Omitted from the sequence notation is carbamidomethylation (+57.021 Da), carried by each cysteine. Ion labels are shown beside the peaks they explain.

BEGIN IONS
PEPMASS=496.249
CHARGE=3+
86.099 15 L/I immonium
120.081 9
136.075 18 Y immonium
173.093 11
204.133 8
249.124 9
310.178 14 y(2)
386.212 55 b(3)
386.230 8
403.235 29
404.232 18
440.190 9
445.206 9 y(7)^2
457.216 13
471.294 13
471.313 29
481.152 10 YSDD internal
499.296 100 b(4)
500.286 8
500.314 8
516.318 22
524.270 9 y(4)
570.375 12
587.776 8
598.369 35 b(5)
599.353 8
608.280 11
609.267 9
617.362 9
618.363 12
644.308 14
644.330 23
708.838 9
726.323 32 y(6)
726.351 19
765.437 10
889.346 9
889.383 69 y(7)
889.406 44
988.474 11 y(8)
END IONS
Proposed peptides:
1) RTQIVYSDDVYK | 90%
Matched intensity: 49% | Cleavages seen: 6 of 11 | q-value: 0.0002 | Protein match: Negative elongation factor E (NELFE, P18615) | Species: Homo sapiens | Neutral mass: 1485.725 Da | Order not shown by the fragments: R1-Q3, S7-D8, D9-V10, Y11-K12

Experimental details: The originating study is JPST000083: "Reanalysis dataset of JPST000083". organism=Homo sapiens. Sample conditions: strain: 414C2 induced pluripotent stem cell line; material: cells. Proteins were subjected to digestion with trypsin. Acquired on TripleTOF 5600.